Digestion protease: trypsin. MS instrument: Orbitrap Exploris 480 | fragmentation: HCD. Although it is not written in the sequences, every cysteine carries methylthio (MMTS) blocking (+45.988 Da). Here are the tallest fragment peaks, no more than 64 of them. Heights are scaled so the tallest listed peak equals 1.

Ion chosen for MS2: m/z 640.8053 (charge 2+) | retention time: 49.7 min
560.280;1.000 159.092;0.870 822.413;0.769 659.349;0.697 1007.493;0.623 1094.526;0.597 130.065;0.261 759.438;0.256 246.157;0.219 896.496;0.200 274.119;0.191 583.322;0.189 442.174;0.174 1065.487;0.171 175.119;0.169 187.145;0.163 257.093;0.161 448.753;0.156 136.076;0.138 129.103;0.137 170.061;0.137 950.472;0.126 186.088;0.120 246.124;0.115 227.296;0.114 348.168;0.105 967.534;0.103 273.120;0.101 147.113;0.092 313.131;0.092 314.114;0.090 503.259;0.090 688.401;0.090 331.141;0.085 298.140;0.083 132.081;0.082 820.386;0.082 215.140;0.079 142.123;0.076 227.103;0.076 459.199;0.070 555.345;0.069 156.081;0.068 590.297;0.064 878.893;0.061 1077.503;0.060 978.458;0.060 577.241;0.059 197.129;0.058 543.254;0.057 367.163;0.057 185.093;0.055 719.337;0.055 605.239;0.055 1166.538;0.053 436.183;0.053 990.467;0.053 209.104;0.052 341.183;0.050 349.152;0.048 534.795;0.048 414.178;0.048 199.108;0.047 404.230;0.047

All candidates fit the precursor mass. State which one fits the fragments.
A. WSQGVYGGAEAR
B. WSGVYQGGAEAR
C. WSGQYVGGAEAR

C fits best.

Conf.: 0.99
Fragment annotation: 175.119 y1 +R; 246.157 y2 +A; 503.259 y5 +GAE; 560.280 y6 +G; 659.349 y7 +V; 822.413 y8 +Y; 950.472 y9 +Q; 1007.493 y10 +G; 1094.526 y11 +S; 274.119 b2 +WS; 331.141 b3 +G; 459.199 b4 +Q; 543.254 y6-NH3; 990.467 y10-NH3; 1077.503 y11-NH3; 313.131 b3-H2O; 442.174 b4-NH3; 605.239 b5-NH3; 246.124 a2; 186.088 GQ internal; 273.120 SGQ internal; 349.152 GQY internal; 436.183 SGQY internal; 136.076 immonium Y; 159.092 immonium W